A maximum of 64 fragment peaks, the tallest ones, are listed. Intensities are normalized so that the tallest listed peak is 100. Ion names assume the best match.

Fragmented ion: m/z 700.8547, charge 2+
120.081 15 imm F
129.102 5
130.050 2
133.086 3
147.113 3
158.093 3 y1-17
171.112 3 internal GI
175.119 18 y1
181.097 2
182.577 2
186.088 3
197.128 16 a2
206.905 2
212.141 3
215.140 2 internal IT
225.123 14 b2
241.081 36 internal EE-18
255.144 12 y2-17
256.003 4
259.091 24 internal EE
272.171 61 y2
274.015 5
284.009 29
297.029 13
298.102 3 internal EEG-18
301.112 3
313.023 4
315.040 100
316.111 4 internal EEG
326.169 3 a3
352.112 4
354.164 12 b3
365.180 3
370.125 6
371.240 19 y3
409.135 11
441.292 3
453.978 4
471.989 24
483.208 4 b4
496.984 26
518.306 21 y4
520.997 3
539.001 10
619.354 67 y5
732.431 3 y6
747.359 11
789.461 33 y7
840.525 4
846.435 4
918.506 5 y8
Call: [Gln->pyro-Glu]-QLEEEGITFVPR 99%
Mods: cyclisation to pyroglutamate on the N-terminus; Precursor neutral mass: 1399.695 Da

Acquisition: The analysed material came from Homo sapiens. Proteins were proteolysed with trypsin. Precursor fragmentation: HCD.